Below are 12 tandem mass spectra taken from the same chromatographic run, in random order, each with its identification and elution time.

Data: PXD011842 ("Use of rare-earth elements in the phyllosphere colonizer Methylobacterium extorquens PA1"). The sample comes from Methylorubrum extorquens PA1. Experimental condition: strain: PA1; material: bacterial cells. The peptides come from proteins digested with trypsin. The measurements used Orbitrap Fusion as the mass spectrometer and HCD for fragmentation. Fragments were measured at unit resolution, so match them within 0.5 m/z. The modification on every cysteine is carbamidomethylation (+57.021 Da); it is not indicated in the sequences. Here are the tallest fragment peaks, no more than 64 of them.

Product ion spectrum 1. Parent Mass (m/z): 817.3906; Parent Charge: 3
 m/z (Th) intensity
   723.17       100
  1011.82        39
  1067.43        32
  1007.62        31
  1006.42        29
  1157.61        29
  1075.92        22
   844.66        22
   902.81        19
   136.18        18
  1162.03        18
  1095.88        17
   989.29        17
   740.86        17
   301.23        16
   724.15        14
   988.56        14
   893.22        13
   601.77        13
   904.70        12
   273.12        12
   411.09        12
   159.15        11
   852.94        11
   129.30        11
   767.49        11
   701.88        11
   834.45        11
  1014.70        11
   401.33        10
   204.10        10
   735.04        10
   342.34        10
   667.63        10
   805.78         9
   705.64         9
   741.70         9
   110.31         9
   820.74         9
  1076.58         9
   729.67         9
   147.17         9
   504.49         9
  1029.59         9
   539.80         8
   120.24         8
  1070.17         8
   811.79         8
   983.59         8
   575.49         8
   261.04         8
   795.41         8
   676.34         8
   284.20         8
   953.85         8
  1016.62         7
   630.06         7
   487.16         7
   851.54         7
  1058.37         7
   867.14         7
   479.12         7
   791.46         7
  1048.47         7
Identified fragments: 136.18 (imm. Y), 147.17 (y1), 159.15 (imm. W), 204.10 (y2), 261.04 (y3), 273.12 (a2), 301.23 (b2), 401.33 (y8++ or a3), 411.09 (b3-H2O), 723.17 (y13++), 988.56 (b16++ or b8-H2O), 1006.42 (b8), 1011.82 (y18++), 1075.92 (y19++), 1095.88 (b18++)
Candidate peptides:
- HYQGYELDPNWMDRVATLGGK | 0.99
RT: 71.7 min

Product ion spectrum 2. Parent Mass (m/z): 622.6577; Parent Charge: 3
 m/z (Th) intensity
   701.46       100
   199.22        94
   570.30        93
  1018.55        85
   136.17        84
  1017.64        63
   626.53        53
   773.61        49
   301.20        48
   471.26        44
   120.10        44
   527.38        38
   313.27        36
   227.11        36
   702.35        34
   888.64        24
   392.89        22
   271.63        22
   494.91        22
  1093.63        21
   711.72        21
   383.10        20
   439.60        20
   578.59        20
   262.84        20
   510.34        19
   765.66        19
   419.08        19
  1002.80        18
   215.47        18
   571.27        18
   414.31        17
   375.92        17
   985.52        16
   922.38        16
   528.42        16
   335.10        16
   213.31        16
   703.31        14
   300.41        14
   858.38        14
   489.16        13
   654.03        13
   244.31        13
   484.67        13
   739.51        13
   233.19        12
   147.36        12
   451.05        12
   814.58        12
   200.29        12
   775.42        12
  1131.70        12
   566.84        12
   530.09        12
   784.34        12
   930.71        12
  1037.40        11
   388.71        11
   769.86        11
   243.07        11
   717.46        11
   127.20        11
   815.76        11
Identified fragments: 120.10 (imm. F), 136.17 (imm. Y), 147.36 (y1), 244.31 (y2), 301.20 (y3), 414.31 (y4), 471.26 (b4), 510.34 (y5-NH3), 527.38 (y5), 528.42 (y5 iso1), 570.30 (b5), 571.27 (b5 iso1), 626.53 (y6), 701.46 (b6), 702.35 (b6 iso1), 773.61 (y7), 888.64 (y8), 1002.80 (y9), 1093.63 (b9)
Candidate peptides:
- ARQDVMYNDFVLIGPK | 0.99
RT: 68.3 min

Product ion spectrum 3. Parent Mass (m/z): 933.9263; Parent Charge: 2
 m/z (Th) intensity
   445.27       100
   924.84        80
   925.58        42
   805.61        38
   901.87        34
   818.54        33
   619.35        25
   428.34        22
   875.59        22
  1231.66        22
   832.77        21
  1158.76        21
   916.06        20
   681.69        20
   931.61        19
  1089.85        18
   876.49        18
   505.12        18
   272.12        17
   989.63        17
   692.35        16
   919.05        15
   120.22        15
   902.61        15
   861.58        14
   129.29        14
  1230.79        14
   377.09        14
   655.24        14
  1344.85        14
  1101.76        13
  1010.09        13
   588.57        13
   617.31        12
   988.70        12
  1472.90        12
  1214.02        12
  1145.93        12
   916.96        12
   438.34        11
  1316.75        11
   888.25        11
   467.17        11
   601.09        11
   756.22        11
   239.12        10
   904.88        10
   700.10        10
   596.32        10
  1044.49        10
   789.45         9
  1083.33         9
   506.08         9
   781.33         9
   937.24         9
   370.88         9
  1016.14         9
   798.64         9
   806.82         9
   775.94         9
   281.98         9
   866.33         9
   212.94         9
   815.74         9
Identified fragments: 120.22 (imm. F), 129.29 (y1-H2O), 272.12 (b3-H2O), 428.34 (y4-NH3), 445.27 (y4), 617.31 (y6), 692.35 (b7-NH3), 789.45 (y15++), 805.61 (b8-H2O), 818.54 (y8), 924.84 (p-H2O++), 931.61 (y9), 1044.49 (y10), 1158.76 (y11), 1316.75 (y13)
Candidate peptides:
- DSSFNGTNLISNGDPSNK | 0.99
RT: 55.3 min

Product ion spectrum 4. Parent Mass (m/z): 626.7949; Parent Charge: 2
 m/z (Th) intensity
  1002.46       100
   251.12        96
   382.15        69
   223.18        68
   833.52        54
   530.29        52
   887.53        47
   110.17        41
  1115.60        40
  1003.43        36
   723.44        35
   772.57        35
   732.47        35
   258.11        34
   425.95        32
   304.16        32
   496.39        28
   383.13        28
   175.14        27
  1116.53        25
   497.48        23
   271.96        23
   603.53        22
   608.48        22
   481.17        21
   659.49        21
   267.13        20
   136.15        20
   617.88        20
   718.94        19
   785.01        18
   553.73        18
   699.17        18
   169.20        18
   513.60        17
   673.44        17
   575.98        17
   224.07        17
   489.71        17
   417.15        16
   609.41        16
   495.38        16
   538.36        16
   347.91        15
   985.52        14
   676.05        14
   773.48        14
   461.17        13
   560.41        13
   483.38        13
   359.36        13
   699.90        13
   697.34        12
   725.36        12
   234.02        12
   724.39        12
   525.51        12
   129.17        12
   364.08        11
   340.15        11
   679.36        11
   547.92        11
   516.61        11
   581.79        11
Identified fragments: 175.14 (y1), 223.18 (a2), 251.12 (b2), 304.16 (y2), 481.17 (b4), 530.29 (y4), 617.88 (p-H2O++), 659.49 (y5), 723.44 (b6), 724.39 (b6 iso1), 772.57 (y6), 773.48 (y6 iso1), 887.53 (y7), 985.52 (y8-NH3), 1002.46 (y8), 1003.43 (y8 iso1), 1115.60 (y9), 1116.53 (y9 iso1)
Candidate peptides:
- HLDDLEPEER | 0.99
RT: 28.0 min

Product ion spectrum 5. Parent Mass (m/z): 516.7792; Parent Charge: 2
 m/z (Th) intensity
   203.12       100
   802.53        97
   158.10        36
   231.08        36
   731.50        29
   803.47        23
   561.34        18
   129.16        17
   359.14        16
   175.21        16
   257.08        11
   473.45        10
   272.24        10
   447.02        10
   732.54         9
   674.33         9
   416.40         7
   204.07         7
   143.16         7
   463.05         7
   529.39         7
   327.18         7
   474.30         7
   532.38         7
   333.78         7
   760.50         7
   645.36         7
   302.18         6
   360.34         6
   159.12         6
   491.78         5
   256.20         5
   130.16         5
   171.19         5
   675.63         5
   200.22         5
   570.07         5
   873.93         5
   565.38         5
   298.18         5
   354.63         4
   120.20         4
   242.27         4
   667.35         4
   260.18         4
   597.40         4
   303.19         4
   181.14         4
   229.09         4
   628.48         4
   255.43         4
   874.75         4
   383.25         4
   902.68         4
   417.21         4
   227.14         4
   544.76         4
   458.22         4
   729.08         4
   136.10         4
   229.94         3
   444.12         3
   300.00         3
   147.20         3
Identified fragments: 158.10 (y1-NH3), 175.21 (y1), 203.12 (a2), 231.08 (b2), 272.24 (y5-H2O++), 302.18 (b3), 359.14 (b4 or y3), 561.34 (y5), 674.33 (y6 or b7), 731.50 (y7), 732.54 (y7 iso1), 802.53 (y8), 803.47 (y8 iso1)
Candidate peptides:
- MVAGLSDLAR | 0.99
RT: 51.9 min

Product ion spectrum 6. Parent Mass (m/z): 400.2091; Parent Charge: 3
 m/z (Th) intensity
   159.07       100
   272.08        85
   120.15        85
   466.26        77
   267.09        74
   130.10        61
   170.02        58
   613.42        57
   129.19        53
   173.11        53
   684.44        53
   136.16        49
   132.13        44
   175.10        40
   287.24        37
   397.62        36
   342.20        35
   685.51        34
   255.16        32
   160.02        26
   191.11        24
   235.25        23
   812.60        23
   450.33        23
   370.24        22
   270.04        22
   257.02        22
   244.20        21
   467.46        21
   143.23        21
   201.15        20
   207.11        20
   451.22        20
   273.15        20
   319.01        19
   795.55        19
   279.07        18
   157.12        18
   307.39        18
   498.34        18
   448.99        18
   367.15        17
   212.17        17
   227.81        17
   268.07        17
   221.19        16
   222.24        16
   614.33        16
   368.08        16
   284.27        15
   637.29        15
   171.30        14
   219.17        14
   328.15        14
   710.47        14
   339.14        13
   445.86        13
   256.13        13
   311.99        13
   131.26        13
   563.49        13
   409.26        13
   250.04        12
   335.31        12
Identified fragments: 120.15 (imm. F), 157.12 (y1-H2O), 159.07 (imm. W), 175.10 (y1), 272.08 (y2), 307.39 (y5++), 367.15 (b6++), 409.26 (y3), 466.26 (y4), 467.46 (y4 iso1), 613.42 (y5), 614.33 (y5 iso1), 684.44 (y6), 812.60 (y7)
Candidate peptides:
- WSLQAFGHPR | 0.99
RT: 48.5 min

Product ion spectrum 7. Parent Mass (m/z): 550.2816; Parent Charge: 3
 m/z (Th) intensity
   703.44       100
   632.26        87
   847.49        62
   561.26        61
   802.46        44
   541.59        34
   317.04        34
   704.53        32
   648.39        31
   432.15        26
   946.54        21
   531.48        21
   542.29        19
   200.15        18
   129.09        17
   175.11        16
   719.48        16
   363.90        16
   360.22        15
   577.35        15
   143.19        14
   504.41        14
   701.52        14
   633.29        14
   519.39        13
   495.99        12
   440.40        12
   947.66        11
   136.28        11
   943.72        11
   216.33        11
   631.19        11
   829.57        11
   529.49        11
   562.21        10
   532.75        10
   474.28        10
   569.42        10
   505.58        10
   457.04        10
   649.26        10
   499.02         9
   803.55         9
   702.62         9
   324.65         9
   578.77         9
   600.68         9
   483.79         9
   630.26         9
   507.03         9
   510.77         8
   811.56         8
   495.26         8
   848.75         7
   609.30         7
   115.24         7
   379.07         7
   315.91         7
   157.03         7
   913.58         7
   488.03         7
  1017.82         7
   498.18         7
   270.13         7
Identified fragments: 136.28 (imm. Y), 157.03 (y1-H2O), 175.11 (y1), 216.33 (b2), 317.04 (y3 or b3), 324.65 (b6++), 360.22 (b7++), 432.15 (y4), 561.26 (y5), 562.21 (y5 iso1), 577.35 (b5), 632.26 (y6), 633.29 (y6 iso1), 648.39 (b6), 649.26 (b6 iso1), 703.44 (y7), 704.53 (y7 iso1), 719.48 (b7), 802.46 (y8), 803.55 (y8 iso1), 847.49 (b8), 913.58 (y9-NH3), 946.54 (b9), 947.66 (b9 iso1), 1017.82 (b10)
Candidate peptides:
- KSTPYAAQVAAEDAAR | 0.99
RT: 29.7 min

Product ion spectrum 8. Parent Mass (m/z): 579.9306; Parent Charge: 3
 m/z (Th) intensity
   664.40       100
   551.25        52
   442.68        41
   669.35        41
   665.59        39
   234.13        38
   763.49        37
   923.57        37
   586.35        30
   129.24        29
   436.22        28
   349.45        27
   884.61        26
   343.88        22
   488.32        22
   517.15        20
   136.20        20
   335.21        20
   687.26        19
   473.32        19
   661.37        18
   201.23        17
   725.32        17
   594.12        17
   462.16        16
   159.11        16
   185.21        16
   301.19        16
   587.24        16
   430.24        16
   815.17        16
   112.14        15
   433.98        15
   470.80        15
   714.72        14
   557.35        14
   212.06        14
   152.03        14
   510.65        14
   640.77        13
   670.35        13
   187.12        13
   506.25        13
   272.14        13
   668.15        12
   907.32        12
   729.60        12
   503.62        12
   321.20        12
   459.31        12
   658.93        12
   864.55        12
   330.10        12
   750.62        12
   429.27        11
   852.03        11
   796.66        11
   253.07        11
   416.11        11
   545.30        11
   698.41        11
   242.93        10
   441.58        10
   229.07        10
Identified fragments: 136.20 (imm. Y), 234.13 (y2), 253.07 (b2), 349.45 (y3), 416.11 (b3), 436.22 (y4), 473.32 (b4), 488.32 (b8++), 551.25 (y5), 586.35 (b5), 587.24 (b5 iso1), 664.40 (y6), 665.59 (y6 iso1), 669.35 (b6-H2O), 670.35 (b6-H2O iso1), 687.26 (b6), 763.49 (y7), 796.66 (b14++), 923.57 (y8)
Candidate peptides:
- DHYGLTQCVIDSDSK | 0.99
RT: 45.2 min

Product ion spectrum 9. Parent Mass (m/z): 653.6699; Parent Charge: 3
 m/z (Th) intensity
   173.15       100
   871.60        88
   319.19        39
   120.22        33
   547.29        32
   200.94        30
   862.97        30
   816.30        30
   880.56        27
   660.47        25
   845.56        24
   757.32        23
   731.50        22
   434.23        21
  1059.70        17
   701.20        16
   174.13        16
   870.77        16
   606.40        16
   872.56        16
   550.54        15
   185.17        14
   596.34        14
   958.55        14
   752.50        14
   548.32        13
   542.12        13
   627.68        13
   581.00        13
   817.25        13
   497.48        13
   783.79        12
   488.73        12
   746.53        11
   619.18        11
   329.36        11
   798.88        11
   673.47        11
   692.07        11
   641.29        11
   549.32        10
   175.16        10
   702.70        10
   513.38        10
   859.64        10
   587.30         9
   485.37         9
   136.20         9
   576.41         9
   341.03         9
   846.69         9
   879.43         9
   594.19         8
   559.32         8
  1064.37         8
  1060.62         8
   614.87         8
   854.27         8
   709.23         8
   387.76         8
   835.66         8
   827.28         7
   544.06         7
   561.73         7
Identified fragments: 120.22 (imm. F), 173.15 (a2), 200.94 (b2), 319.19 (y3), 329.36 (b3), 434.23 (y4), 547.29 (y5), 548.32 (y5 iso1), 559.32 (b5), 587.30 (y16+++), 614.87 (b11++), 627.68 (y12++), 660.47 (y6), 701.20 (y13++), 731.50 (y7), 816.30 (y15++), 827.28 (y8-H2O), 845.56 (y8), 846.69 (y8 iso1), 958.55 (y9), 1059.70 (y10), 1060.62 (y10 iso1)
Candidate peptides:
- SIQTEFGHTLNALIDSGR | 0.99
RT: 78.8 min

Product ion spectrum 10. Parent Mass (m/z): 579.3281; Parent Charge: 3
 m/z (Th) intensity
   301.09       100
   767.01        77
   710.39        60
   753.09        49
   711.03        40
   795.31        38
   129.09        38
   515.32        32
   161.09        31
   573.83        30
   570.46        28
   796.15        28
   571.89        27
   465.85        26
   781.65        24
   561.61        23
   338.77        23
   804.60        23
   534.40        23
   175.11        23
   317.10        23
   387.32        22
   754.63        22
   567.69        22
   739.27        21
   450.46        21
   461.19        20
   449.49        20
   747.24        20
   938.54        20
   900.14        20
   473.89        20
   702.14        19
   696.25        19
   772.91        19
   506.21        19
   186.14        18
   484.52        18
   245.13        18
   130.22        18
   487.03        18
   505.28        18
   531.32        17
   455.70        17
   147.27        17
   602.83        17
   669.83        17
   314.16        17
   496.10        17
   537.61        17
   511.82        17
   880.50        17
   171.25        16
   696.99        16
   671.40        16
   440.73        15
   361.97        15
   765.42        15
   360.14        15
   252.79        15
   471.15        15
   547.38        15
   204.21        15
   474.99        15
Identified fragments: 129.09 (y1-H2O), 204.21 (y2), 317.10 (y3 or b2), 515.32 (y5), 534.40 (b9++), 710.39 (y14++ or b13++), 767.01 (b14++), 795.31 (b15++)
Candidate peptides:
- CRVTIHSGRPGVVIGK | 0.85
RT: 23.3 min

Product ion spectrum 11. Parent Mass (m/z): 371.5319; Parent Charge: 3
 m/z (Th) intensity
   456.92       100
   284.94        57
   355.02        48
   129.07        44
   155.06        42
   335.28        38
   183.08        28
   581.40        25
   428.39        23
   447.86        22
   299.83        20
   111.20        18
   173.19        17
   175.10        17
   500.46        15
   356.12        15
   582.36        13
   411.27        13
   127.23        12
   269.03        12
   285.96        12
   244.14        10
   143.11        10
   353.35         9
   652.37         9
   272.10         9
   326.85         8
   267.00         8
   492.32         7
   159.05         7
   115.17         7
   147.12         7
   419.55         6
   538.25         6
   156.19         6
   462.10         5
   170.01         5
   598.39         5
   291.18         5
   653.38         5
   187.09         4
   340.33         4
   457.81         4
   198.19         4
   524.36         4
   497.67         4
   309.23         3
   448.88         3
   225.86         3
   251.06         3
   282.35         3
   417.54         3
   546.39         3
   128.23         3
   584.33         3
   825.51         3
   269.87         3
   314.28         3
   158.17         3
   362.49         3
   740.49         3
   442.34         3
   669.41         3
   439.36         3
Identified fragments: 173.19 (a2), 175.10 (y1), 183.08 (b2-H2O), 272.10 (y2), 299.83 (y5++), 335.28 (y6++), 355.02 (b4-H2O), 356.12 (b4-H2O iso1), 411.27 (y3-NH3), 428.39 (y3 or y8++), 447.86 (y9-H2O++), 456.92 (y9++), 492.32 (y10++), 524.36 (y4-NH3), 598.39 (y5), 652.37 (y6-NH3), 653.38 (y6-NH3 iso1), 669.41 (y6), 740.49 (y7)
Candidate peptides:
- EAGDAAGLRPR | 0.99
RT: 15.7 min

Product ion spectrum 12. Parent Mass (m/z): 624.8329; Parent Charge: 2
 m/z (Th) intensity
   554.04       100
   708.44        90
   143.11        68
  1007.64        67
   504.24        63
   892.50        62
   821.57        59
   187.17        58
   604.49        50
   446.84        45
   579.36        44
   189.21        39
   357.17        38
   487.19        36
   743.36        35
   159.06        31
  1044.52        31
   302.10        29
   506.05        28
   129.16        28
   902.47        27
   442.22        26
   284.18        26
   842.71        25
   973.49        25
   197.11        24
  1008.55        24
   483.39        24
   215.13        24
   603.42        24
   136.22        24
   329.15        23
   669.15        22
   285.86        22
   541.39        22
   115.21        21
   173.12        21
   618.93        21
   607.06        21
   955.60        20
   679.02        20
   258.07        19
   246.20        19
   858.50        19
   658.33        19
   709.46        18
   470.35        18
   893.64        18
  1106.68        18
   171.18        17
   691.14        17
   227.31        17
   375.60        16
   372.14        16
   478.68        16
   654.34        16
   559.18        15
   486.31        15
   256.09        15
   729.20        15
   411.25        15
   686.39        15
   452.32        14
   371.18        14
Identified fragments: 115.21 (a2), 129.16 (y1-H2O), 143.11 (b2), 329.15 (a4), 357.17 (b4), 411.25 (y6++ or b5-NH3), 446.84 (y7++), 504.24 (y8++), 541.39 (b6), 554.04 (y9++), 579.36 (y4), 708.44 (y5), 709.46 (y5 iso1), 821.57 (y6), 892.50 (y7), 893.64 (y7 iso1), 955.60 (b9), 1007.64 (y8), 1008.55 (y8 iso1), 1106.68 (y9)
Candidate peptides:
- AAVDALEERFK | 0.99
RT: 45.9 min